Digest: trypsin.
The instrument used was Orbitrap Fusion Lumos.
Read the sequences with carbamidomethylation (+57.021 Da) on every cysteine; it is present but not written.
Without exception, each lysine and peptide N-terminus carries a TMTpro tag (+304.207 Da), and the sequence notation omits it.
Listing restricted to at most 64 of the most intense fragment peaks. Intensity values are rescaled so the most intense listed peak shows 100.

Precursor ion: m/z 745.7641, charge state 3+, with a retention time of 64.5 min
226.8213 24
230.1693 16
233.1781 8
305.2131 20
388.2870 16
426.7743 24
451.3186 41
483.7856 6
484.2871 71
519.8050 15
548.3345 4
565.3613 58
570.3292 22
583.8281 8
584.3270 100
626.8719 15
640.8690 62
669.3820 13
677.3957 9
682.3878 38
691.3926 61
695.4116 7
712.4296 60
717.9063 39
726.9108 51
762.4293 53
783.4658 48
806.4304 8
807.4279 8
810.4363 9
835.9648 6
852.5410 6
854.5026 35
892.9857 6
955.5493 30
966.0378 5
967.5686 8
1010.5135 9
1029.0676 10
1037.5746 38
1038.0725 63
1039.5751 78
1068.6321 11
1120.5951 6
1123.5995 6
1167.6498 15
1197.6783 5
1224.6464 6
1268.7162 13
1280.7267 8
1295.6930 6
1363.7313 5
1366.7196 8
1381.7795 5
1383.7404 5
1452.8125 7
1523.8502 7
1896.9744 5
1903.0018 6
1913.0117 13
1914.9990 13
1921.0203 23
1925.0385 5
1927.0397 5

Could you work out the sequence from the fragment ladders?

Neutral precursor mass: 2234.270 Da, from m/z 745.7641 at charge 3+.

y series, reading in from the C-terminus, initial value water plus a proton (19.018):
y1 451.3186: +432.3008 = K(+304.21)
y2 565.3613: +114.0427 = N
y3 712.4296: +147.0683 = F
y4 783.4658: +71.0362 = A
y5 854.5026: +71.0368 = A
y6 955.5493: +101.0467 = T
y7 1068.6321: +113.0828 = L/I
y8 1197.6783: +129.0462 = E
y9 1268.7162: +71.0379 = A
y10 1383.7404: +115.0242 = D
The whole peptide (MH+) lies 851.54 above the last y ion, matching possibly D + K(+304.21), after taking off the terminal +304.21

From a start of one proton (1.007), the b ions read from the N-terminal end:
b2 852.5410: +851.5337 = possibly D + K(+304.21), after taking off the terminal +304.21
b3 967.5686: +115.0276 = D
b5 1167.6498: +200.0812 = possibly A + E
b6 1280.7267: +113.0769 = L/I
b7 1381.7795: +101.0528 = T
b8 1452.8125: +71.0330 = A
b9 1523.8502: +71.0377 = A
Last b ion to MH+ minus water: 693.42 = unidentified residues

Together the steps give <gap 851.5337>DAELTAAFNK, with each open stretch written as its mass. Leu and Ile weigh the same, so both are written L.

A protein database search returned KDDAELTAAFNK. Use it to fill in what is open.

851.5337: [+304.2071]-K[+304.2071]D, 851.536 by calculation
Whole peptide: calculated 2234.273 Da, measured 2234.270.

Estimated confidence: 99%
Peaks accounted for: 305.2131: cleaved tag, 426.7743: b2++, 451.3186: y1+, 484.2871: b3++, 519.8050: b4++, 548.3345: y2-NH3+, 565.3613: y2+, 584.3270: b5++, 640.8690: b6++, 682.3878: b7-H2O++, 691.3926: b7++, 712.4296: y3+, 717.9063: b8-H2O++, 726.9108: b8++, 762.4293: b9++, 783.4658: y4+, 835.9648: b10++, 852.5410: b2+, 854.5026: y5+, 892.9857: b11++, 955.5493: y6+, 967.5686: b3+, 1068.6321: y7+, 1167.6498: b5+, 1197.6783: y8+, 1268.7162: y9+, 1280.7267: b6+, 1366.7196: y10-NH3+, 1381.7795: b7+, 1383.7404: y10+, 1452.8125: b8+, 1523.8502: b9+